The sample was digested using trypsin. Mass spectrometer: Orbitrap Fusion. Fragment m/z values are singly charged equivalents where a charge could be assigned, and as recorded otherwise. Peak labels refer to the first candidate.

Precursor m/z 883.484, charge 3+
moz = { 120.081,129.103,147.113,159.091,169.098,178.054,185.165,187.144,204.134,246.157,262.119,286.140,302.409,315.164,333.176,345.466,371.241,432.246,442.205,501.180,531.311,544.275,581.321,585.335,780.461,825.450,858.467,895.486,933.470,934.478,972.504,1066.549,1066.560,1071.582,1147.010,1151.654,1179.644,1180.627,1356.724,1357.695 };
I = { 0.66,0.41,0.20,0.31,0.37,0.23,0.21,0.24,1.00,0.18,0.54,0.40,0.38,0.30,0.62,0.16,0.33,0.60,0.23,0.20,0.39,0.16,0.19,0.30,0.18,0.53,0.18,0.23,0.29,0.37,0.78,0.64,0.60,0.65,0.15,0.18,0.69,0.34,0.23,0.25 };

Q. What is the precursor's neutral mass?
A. 2647.430 Da, calculated as (m/z − 1.00728) × 3.

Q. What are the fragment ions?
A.
mz,ion
147.113,y1 +K
204.134,y2 +G
333.176,y3 +E
432.246,y4 +V
531.311,y5 +V
858.467,y8 +NNV
972.504,y9 +N
1071.582,y10 +V
1356.724,y13 +GDL
371.241,b3 +TIR
780.461,b7
895.486,b8 +D
1066.560,b10 +NG
1179.644,b11 +L
129.103,y1-18
315.164,y3-18
581.321,b11-18^2
187.144,a2
1151.654,a11
169.098,int PA
286.140,int IGD
442.205,int VNNN

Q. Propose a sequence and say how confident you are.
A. TIRPAIQDNGLIGDLVNNNVVVEGK
Posterior probability: 0.99
Other possibilities: none